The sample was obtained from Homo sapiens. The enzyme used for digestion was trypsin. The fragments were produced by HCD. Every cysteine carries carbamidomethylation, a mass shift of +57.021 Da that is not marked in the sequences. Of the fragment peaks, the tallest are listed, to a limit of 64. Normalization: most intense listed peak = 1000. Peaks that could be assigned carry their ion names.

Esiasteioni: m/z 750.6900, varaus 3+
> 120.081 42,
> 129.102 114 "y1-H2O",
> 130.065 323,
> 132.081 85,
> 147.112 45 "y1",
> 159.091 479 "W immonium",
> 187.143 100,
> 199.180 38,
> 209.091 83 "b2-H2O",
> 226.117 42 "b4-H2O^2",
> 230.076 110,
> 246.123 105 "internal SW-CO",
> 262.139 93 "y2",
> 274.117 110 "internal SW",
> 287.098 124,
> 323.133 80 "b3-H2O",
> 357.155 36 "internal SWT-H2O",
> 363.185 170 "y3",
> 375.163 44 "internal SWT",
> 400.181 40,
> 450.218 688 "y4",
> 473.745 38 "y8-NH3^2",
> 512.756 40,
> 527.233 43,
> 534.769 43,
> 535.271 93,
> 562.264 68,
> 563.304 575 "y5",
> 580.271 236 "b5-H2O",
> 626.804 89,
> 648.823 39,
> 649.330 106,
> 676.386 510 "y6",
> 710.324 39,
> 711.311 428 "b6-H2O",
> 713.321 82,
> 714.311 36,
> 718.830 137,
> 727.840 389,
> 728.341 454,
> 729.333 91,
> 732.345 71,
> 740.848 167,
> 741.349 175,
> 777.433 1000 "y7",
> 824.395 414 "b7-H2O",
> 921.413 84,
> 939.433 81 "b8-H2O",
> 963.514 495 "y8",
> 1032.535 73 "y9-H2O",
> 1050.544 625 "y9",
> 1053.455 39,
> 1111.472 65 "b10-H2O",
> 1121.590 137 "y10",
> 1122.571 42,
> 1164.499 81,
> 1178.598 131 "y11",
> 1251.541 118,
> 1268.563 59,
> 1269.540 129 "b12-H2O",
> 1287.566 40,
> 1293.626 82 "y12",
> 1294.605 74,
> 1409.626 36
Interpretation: EPNKEMIN[Deamidated]DGASWTIISTDK
P(correct): 99%
Formula: C96H152N24O36S
Matched intensity: 66%
Backbone bonds with an ion: 12 of 19
Protein: Recombining binding protein suppressor of hairless (RBPJ, Q06330)
Species: Homo sapiens